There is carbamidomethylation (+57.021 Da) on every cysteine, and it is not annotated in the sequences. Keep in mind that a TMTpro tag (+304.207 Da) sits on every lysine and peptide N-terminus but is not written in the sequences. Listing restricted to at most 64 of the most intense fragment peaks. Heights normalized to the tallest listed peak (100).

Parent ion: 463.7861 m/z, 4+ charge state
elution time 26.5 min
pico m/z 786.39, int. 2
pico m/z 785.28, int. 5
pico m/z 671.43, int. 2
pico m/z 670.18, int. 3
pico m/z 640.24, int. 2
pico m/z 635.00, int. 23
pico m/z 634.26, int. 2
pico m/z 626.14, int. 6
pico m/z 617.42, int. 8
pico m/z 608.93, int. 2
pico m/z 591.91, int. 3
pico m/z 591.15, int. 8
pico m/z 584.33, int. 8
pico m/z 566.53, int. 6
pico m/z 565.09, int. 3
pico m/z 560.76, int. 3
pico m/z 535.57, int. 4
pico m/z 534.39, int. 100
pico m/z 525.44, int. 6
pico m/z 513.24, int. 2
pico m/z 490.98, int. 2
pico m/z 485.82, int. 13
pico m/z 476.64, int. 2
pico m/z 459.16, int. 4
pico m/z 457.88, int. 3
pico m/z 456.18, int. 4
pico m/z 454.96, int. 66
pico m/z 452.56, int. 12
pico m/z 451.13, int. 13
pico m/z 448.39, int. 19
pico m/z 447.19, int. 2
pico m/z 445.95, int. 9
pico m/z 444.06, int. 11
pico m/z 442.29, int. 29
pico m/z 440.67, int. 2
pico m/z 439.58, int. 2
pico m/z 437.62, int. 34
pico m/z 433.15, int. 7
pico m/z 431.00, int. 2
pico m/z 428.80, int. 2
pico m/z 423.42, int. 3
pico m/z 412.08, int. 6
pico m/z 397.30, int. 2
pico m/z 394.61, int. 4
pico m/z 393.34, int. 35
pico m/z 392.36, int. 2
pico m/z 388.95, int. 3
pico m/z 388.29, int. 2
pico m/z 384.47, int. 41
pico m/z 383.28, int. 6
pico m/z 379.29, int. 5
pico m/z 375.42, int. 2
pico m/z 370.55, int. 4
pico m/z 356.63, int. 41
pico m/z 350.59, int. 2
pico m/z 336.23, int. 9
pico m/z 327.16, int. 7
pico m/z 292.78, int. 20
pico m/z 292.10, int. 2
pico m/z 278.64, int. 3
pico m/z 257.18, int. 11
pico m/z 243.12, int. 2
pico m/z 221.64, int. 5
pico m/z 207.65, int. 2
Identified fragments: 257.18 = b2^2+ | 292.78 = b3^2+ | 336.23 = b4^2+ | 356.63 = y4^3+ | 384.47 = b5-H2O^2+ | 393.34 = b5^2+ | 442.29 = b1 | 451.13 = y1 | 513.24 = b2 | 534.39 = y4^2+ | 584.33 = b3 | 635.00 = y6^2+ | 671.43 = b4 | 785.28 = b5 | 786.39 = b5 isotope
ID: HAASNPSKK (confident)
Formula: C63[13C]21H141N17[15N]6O22
Error: +0.3 ppm
Matched intensity: 52%
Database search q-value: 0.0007
Precursor neutral mass: 1851.115 Da
Residues whose order the peaks leave open: P6-K8

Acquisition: The biological source of the sample is Homo sapiens. The sample was digested using trypsin. The instrument in this experiment was Orbitrap Fusion Lumos; ions were fragmented by CID. The fragment scans are low resolution (about ±0.5 m/z).